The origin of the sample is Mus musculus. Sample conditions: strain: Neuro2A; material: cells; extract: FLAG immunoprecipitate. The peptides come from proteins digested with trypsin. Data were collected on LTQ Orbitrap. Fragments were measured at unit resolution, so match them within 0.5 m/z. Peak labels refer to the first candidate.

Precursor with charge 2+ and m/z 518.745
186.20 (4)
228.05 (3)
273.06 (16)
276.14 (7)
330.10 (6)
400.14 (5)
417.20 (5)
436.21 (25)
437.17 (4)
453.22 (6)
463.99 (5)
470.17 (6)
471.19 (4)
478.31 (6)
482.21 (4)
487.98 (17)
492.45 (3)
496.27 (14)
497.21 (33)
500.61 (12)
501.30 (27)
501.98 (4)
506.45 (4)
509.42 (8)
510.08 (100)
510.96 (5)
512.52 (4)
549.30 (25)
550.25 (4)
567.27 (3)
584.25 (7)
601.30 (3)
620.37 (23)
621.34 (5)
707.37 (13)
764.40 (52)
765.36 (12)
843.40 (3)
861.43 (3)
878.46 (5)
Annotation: y2 276.14; y3 436.21; y4 549.30; y5 620.37; y6 707.37; y7 764.40; y8 878.46; b2 273.06; b3 330.10; b4 417.20; b6 601.30; y8-NH3 861.43; b4-NH3 400.14; b5-H2O 470.17; b6-NH3 584.25; prec-H2O++ 510.08; y3 iso1 437.17; y4 iso1 550.25; y5 iso1 621.34; y7 iso1 765.36
Candidate peptides:
#1 (cam)-TNGSALC(cam)TR 0.85
#2 another sequence or form 0.15
Modifications: carbamidomethylation on the N-terminus and carbamidomethylation on C7
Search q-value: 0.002
Protein: Protein flightless-1 homolog (Flii, Q9JJ28)
Residues: 1063-1071
Precursor neutral mass: 1035.475 Da